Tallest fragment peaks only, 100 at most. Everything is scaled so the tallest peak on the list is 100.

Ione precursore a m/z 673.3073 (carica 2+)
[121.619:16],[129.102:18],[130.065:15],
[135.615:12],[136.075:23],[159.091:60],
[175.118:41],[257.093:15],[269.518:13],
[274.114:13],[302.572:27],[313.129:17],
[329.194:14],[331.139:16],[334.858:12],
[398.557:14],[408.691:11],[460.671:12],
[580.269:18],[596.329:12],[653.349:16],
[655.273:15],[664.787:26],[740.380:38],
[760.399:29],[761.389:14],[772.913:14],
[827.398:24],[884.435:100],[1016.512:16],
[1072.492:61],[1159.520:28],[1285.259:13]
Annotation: 175.118 y1 +R; 596.329 y5; 653.349 y6 +G; 740.380 y7 +S; 827.398 y8 +S; 884.435 y9 +G; 1072.492 y11 +GM; 1159.520 y12 +S; 580.269 y12++; 274.114 b2 +WS; 331.139 b3 +G; 313.129 b3-H2O; 664.787 precursor-NH3++; 159.091 Imm-W
First choice: WSGMGSSGNAVHR [near certain, 99%]
Molecular formula: C55H84N20O18S; Bonds covered: 9 of 12; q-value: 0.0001; Protein match: CENP-V/GFA domain-containing protein (ASPBRDRAFT_131017, A0A1L9UD32); Protein positions: 60-72; Stretches of unproven order: N9-H12

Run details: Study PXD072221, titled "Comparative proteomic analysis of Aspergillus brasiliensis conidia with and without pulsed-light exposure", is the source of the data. Sample: Aspergillus brasiliensis CBS 101740. The sample: strain: CBS 101740; material: conidia; treatment: pulsed light; dose: 1.24 J/cm2. Enzyme used for proteolysis: trypsin. Data acquired on Q Exactive HF.